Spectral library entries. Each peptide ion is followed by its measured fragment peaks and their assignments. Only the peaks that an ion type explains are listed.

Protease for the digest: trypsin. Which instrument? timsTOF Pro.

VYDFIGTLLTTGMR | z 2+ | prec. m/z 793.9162
{263.138, 242} <b2>
{279.095, 679} <internal-YD>
{363.184, 204} <y3>
{376.186, 265} <internal-DFI>
{378.163, 2925} <b3>
{391.166, 144} <internal-TTGM>
{419.228, 170} <internal-FIGT>
{426.165, 412} <internal-YDF>
{464.230, 163} <y4>
{497.240, 443} <a4>
{525.231, 762} <b4>
{565.275, 1353} <y5>
{610.321, 237} <a5>
{638.317, 372} <b5>
{662.845, 180} <y12^2+>
{678.355, 2522} <y6>
{695.341, 126} <b6>
{784.914, 123} <prec-18^2+>
{785.416, 220} <prec-17^2+>
{791.440, 838} <y7>
{891.458, 170} <b8-18>
{892.495, 1378} <y8>
{931.492, 493} <y9-18>
{949.511, 10000} <y9>
{1062.595, 2598} <y10>
{1209.665, 822} <y11>
{1307.687, 149} <y12-17>
{1324.697, 988} <y12>
Conf.: 0.99

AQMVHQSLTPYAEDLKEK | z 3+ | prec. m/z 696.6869
{404.245, 1772} <y3>
{517.340, 742} <y4>
{549.268, 817} <b5-18>
{567.272, 982} <b5>
{632.360, 920} <y5>
{677.331, 2288} <b6-18>
{688.844, 3174} <y12-17^2+>
{782.350, 2335} <b7>
{832.440, 4382} <y7>
{877.428, 3105} <b8-18>
{895.442, 707} <b8>
{978.486, 2479} <b9-18>
{995.496, 6450} <y8>
{1092.555, 10000} <y9>
Conf.: 0.99

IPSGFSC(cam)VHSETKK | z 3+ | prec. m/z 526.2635
{354.138, 1666} <internal-HSE>
{356.192, 1879} <y6-18^2+>
{389.180, 1508} <internal-PSGF>
{455.189, 2301} <internal-HSET>
{485.740, 1720} <y8-18^2+>
{488.568, 5952} <y13^3+>
{574.319, 4683} <y5-18>
{592.329, 6982} <y5>
{611.794, 3359} <y10^2+>
{640.302, 3784} <y11^2+>
{674.811, 2751} <y12-18^2+>
{683.827, 10000} <y12^2+>
{711.374, 2460} <y6-18>
{729.383, 8706} <y6>
{828.473, 2328} <y7>
{988.483, 2725} <y8>
{1075.516, 6216} <y9>
Conf.: 0.99

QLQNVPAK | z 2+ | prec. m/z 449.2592
{242.150, 901} <b2>
{315.199, 10000} <y3>
{342.173, 3298} <internal-QNV>
{352.196, 4202} <b3-18>
{353.175, 963} <b3-17>
{356.192, 1168} <internal-LQN>
{414.269, 2234} <y4>
{439.230, 635} <internal-QNVP>
{466.241, 4651} <b4-18>
{528.316, 1660} <y5>
{565.308, 7417} <b5-18>
{639.344, 3237} <y6-17>
{656.380, 861} <y6>
{662.362, 758} <b6-18>
{733.398, 942} <b7-18>
{769.452, 881} <y7>
Conf.: 0.98

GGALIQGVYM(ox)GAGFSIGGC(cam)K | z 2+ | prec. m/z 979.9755
{299.171, 616} <b4>
{398.236, 340} <internal-IQGV>
{412.253, 969} <b5>
{421.185, 411} <y4>
{534.270, 522} <y5>
{540.314, 805} <b6>
{597.335, 487} <b7>
{621.300, 806} <y6>
{668.407, 508} <a8>
{678.391, 225} <b8-18>
{679.376, 392} <b8-17>
{696.402, 1324} <b8>
{825.388, 678} <y8>
{830.894, 222} <y16^2+>
{859.472, 389} <b9>
{953.449, 702} <y10>
{1006.492, 373} <b10>
{1100.490, 427} <y11>
{1191.584, 273} <b13>
{1263.540, 1252} <y12>
{1419.627, 540} <y14>
{1529.699, 548} <y15-18>
{1538.759, 138} <b16>
{1547.696, 1282} <y15>
{1958.940, 10000} <prec>
Conf.: 0.99